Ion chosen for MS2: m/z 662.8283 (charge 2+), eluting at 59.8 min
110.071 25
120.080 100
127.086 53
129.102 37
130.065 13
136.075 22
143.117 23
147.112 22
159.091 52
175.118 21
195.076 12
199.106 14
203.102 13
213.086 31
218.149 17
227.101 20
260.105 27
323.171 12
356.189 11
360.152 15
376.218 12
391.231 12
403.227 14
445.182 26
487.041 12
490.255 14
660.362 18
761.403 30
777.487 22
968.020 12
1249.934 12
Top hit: ETFWTGINAASK, highly likely, 90%
Formula: C60H89N15O19
Calculated mass: 1323.6459 Da
Precursor error: -2.9 ppm
Share of listed intensity explained: 49%
Bonds covered: 5 of 11
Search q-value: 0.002
Protein match: LPS-assembly protein LptD (NITMOv2_1443, A0A0K2GA99)
Protein positions: 462-473
Fragment ions:
F immonium	120.080
W immonium	159.091
y_1-H2O	129.102
b_2-H2O	213.086
y_8	761.403
y_1	147.112
y_7	660.362
b_3-H2O	360.152
y_5	490.255
a_2	203.102
y_4	376.218
internal GINA	356.189

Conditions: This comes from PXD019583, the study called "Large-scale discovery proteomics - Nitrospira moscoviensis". Organism(s): Nitrospira moscoviensis. Experimental condition: run type: fraction series; strain: M-1; genome: NZ_CP011801.1; material: cells; medium: NOB mineral salts medium with nitrite; setting: membrane bioreactor, steady state; extract: soluble protein fraction, high pH reversed-phase fractionated; fraction: high pH fraction 5. Proteolysis was carried out with trypsin. MS/MS acquired on Q Exactive.